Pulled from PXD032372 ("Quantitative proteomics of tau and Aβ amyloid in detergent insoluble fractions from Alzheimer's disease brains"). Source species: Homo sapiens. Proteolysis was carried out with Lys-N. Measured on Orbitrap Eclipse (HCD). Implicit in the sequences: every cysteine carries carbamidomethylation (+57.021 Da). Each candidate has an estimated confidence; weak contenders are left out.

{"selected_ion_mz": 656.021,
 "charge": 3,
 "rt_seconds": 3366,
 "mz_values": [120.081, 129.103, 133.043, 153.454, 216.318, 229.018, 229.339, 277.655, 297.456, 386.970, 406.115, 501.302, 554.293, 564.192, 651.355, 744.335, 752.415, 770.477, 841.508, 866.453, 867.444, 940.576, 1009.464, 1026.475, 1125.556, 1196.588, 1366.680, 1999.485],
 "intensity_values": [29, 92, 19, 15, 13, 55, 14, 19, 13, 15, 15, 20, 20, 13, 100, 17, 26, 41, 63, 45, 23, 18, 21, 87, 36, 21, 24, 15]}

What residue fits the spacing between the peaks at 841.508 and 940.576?
The difference is 99.068, which corresponds to valine (V), residue mass 99.068.

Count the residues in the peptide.
Peptide length = 18 residues.

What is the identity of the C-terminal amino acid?
L/I, leucine or isoleucine.

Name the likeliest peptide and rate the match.
#1 KTTGLVGLAVCNTPHERL (confident)

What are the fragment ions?
mz,ion
133.043,immonium C(cam)
277.655,y_4 2+
501.302,b_5
651.355,y_5
752.415,y_6
770.477,b_8
841.508,b_9
866.453,y_7
940.576,b_10
1009.464,y_8-NH3
1026.475,y_8
1125.556,y_9
1196.588,y_10
1366.680,y_12

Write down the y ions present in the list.
y4, y5, y6, y7, y8, y9, y10 and y12.

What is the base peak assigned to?
m/z 651.355 = y_5; the last 5 residues (PHERL), charge 1+.

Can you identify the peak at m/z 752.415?
m/z: 752.415 | Ion: y_6 | Description: the last 6 residues (TPHERL), charge 1+

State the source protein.
NADH dehydrogenase [ubiquinone] 1 alpha subcomplex subunit 5 (NDUFA5, Q16718), residues 7 to 24.